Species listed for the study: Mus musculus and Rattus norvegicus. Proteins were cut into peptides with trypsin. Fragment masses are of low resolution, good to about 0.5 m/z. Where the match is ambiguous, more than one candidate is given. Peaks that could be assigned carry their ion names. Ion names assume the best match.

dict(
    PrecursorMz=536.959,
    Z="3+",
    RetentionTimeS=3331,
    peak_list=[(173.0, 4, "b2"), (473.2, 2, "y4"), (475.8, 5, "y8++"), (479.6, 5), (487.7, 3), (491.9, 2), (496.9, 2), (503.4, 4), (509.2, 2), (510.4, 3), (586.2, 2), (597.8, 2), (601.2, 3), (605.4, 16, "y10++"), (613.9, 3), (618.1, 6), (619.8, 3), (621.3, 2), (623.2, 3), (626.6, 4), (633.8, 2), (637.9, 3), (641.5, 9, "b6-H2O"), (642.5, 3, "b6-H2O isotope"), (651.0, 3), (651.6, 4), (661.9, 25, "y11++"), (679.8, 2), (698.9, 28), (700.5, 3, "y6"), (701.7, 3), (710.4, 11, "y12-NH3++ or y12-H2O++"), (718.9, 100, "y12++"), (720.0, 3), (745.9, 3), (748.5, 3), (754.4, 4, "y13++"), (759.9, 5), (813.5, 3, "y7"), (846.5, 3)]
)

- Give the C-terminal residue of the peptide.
  Arginine (R)

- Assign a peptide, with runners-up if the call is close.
  TANLC[Carbamidomethyl]VHLNLNLAR
Conf.: confident

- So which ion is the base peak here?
  mz=718.9; ion=y12++; description=the last 12 residues (NLCVHLNLNLAR), charge 2+

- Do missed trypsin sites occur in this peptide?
  No site was missed.

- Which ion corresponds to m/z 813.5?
  m/z: 813.5 | Ion: y7 | Description: the last 7 residues (LNLNLAR), charge 1+

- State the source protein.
  Complement C1q subcomponent subunit C (C1qc, Q02105, Mus musculus), residues 176 to 189 (shared; other genes: 1).